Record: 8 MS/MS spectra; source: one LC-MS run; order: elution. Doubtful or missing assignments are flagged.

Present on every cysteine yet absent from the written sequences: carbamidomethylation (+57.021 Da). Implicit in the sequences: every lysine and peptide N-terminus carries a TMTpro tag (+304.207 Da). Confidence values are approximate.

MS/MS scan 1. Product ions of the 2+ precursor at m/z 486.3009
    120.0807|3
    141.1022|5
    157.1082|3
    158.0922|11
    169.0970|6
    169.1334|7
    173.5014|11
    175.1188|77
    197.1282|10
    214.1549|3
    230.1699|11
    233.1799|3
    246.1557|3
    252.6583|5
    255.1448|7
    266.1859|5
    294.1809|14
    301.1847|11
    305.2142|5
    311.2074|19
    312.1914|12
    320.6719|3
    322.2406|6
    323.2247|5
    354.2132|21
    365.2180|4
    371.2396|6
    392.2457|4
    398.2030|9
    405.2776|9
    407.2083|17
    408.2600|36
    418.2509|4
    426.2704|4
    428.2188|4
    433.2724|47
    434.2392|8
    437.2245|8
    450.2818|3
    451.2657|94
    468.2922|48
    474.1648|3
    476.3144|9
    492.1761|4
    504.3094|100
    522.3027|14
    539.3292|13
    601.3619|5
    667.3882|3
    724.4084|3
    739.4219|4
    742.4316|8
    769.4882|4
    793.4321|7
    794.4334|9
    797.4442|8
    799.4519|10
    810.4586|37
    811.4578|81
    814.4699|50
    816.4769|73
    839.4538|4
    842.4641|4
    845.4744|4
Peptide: no confident match

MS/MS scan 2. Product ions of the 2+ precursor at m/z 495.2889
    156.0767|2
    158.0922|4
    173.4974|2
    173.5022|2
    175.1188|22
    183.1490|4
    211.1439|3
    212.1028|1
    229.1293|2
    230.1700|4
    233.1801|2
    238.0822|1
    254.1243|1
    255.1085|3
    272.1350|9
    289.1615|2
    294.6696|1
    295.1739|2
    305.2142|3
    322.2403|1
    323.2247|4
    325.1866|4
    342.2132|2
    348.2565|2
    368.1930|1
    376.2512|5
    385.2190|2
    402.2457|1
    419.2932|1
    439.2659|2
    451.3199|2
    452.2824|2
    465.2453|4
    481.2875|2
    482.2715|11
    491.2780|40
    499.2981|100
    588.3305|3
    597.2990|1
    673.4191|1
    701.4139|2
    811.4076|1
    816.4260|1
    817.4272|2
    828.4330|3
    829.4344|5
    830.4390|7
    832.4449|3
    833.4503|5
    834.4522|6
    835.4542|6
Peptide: EGPLGGR (confidence 45%)
Labelled peaks:
y1-NH3	158.0922
y1	175.1188
internal PL-CO	183.1490
internal PL	211.1439
y3-NH3	272.1350
y3	289.1615
intact tag	305.2142
internal GPLG	325.1866
y4-NH3	385.2190
y4	402.2457
y5-NH3	482.2715
b2	491.2780
y5	499.2981
b3	588.3305
a4	673.4191
b4	701.4139

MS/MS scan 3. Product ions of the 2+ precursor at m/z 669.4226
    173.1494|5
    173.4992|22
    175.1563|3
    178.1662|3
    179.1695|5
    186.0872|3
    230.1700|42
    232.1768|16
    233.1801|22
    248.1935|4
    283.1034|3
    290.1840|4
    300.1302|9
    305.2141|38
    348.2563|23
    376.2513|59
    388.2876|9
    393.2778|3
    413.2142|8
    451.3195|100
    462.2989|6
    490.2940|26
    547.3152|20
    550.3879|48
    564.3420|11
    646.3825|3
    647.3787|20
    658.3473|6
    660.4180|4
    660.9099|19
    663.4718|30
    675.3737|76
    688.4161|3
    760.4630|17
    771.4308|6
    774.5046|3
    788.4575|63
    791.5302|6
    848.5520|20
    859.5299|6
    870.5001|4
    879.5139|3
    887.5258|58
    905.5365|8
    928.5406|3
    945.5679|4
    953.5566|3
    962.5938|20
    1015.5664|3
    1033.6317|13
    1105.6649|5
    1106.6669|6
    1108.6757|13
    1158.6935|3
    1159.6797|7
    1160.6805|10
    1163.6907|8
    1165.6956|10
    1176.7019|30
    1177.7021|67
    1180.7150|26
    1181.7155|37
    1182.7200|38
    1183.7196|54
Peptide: AGGANLVK (confidence 55%)
Labelled peaks:
internal AN	186.0872
internal GGAN	300.1302
intact tag	305.2141
a1	348.2563
b1	376.2513
y1	451.3195
a3	462.2989
b3	490.2940
y2	550.3879
a5	647.3787
b5-NH3	658.3473
precursor-H2O++	660.4180
precursor-NH3++	660.9099
y3	663.4718
b5	675.3737
a6	760.4630
b6-NH3	771.4308
b6	788.4575
y5	848.5520
a7	859.5299
b7-NH3	870.5001
b7	887.5258
y7-NH3	945.5679
y7	962.5938

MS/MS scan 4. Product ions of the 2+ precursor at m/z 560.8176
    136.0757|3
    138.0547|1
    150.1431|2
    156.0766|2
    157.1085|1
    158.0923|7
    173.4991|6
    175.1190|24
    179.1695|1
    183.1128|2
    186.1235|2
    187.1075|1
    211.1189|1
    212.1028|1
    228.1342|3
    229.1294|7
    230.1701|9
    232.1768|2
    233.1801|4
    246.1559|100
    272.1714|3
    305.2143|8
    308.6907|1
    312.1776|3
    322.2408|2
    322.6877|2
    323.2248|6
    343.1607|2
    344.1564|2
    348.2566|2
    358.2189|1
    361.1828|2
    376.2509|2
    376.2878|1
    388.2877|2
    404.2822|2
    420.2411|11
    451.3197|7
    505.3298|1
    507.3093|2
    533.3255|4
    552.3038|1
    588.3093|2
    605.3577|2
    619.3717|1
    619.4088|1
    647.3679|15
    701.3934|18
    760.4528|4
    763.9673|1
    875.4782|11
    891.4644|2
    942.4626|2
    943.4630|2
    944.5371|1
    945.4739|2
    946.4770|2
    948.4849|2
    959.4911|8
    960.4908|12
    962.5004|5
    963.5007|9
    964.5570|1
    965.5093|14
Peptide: DLNIDAR (confidence 85%)
Labelled peaks:
y1-H2O	157.1085
y1-NH3	158.0923
y1	175.1190
internal LN	228.1342
y2-NH3	229.1294
y2	246.1559
intact tag	305.2143
internal NID	343.1607
y3-NH3	344.1564
y3	361.1828
b1	420.2411
a2	505.3298
b2	533.3255
precursor-NH3++	552.3038
y5	588.3093
a3	619.3717
b3	647.3679
y6	701.3934
b4	760.4528
b5	875.4782

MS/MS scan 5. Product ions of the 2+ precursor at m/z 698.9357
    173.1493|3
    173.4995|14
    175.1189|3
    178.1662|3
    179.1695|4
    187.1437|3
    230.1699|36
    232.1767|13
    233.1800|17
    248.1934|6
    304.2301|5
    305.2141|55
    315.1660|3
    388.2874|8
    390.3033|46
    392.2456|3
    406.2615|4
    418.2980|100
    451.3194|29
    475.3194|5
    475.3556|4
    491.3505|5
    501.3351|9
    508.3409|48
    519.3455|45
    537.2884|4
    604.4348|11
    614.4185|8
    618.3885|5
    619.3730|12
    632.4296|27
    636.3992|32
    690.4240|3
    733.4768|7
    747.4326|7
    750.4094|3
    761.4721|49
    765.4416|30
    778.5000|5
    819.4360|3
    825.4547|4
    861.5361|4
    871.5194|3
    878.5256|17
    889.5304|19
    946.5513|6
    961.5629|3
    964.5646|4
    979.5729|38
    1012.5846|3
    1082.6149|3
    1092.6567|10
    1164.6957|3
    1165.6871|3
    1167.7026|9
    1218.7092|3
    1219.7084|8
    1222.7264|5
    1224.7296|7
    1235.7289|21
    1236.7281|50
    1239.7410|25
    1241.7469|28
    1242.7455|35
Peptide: TLIEQGK (confidence 55%)
Labelled peaks:
intact tag	305.2141
b1	406.2615
y1	451.3194
a2	491.3505
b2-H2O	501.3351
y2	508.3409
b2	519.3455
a3	604.4348
b3-H2O	614.4185
y3-H2O	618.3885
y3-NH3	619.3730
b3	632.4296
y3	636.3992
precursor-NH3++	690.4240
a4	733.4768
y4-H2O	747.4326
b4	761.4721
y4	765.4416
a5	861.5361
b5-H2O	871.5194
y5	878.5256
b5	889.5304
b6	946.5513

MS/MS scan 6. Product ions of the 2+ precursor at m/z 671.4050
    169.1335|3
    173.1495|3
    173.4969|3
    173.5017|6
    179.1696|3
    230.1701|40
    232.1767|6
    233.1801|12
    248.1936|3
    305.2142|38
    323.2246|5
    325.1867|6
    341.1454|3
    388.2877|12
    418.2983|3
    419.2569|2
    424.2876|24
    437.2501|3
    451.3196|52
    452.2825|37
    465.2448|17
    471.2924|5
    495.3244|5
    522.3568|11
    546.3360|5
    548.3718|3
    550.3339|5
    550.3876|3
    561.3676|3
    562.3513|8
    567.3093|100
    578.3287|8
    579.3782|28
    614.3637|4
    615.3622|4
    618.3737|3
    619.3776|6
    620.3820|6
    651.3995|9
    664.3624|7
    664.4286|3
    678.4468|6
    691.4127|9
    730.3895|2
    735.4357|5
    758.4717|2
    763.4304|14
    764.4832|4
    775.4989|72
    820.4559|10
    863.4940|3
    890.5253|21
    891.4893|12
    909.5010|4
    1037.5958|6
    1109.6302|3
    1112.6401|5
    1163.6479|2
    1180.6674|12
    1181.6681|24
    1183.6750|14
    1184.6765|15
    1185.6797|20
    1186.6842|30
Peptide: MAALEAK (confidence 45%)
Labelled peaks:
intact tag	305.2142
y1	451.3196
y2	522.3568
a3	550.3339
b3	578.3287
y3	651.3995
b4	691.4127
y4	764.4832
b5	820.4559
a6	863.4940
b6	891.4893

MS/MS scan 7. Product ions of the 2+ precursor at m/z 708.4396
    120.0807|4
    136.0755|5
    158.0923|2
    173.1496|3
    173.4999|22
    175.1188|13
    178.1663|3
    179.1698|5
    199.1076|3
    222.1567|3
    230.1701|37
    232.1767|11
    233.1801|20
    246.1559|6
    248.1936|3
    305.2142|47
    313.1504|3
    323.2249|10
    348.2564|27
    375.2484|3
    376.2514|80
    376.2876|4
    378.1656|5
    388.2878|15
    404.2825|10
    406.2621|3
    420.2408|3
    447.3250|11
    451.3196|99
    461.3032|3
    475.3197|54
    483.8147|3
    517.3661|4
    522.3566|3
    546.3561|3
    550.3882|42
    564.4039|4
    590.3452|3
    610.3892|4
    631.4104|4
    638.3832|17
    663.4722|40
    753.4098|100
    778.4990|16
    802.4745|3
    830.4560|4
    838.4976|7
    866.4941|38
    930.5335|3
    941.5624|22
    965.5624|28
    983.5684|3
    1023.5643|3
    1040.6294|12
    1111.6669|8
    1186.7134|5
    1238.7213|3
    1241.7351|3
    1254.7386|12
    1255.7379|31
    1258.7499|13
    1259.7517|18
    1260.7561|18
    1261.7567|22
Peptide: VADYIVK (confidence 75%)
Labelled peaks:
immonium Y	136.0755
intact tag	305.2142
a1	376.2876
b1	404.2825
a2	447.3250
y1	451.3196
b2	475.3197
y2	550.3882
b3	590.3452
y3	663.4722
b4	753.4098
a5	838.4976
b5	866.4941
y5	941.5624
b6	965.5624

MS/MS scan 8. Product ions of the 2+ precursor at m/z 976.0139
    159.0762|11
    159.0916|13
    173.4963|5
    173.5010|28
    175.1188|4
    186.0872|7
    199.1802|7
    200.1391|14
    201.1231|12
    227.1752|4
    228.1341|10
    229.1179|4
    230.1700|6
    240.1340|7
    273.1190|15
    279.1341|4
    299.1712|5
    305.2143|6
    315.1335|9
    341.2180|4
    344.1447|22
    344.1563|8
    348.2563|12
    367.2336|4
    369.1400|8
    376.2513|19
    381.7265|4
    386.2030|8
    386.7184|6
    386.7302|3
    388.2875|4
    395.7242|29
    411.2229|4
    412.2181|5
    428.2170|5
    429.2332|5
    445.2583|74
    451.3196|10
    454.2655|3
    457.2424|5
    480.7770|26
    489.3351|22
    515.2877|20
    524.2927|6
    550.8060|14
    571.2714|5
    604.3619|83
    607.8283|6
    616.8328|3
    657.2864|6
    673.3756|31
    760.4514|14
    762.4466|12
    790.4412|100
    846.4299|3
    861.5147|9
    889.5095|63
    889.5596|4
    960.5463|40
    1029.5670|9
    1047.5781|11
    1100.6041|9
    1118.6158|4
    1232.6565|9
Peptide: ALDWVASANLLDDIM (confidence 90%)
Labelled peaks:
internal AS	159.0762
immonium W	159.0916
internal AN	186.0872
internal LL-CO	199.1802
internal NL-CO	200.1391
internal LD-CO	201.1231
internal LL	227.1752
internal NL	228.1341
internal LD	229.1179
internal SAN	273.1190
internal ANL	299.1712
intact tag	305.2143
internal NLL	341.2180
internal LDD	344.1447
internal ASAN	344.1563
a1	348.2563
b1	376.2513
internal SANL	386.2030
b2	489.3351
b3	604.3619
a4	762.4466
b4	790.4412
a5	861.5147
b5	889.5095
b6	960.5463
b7-H2O	1029.5670
b7	1047.5781
b8-H2O	1100.6041
b8	1118.6158
b9	1232.6565

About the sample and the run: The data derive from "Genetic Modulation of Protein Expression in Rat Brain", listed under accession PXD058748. Sample organism: Rattus norvegicus. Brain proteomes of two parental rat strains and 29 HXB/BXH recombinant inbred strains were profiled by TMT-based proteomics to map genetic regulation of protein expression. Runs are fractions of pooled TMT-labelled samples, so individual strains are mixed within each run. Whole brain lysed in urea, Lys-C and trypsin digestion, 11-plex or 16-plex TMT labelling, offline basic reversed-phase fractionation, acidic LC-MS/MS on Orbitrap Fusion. Recorded for this sample: material: whole brain. The enzyme used for digestion was trypsin. Spectra from Orbitrap Fusion, fragmentation method HCD.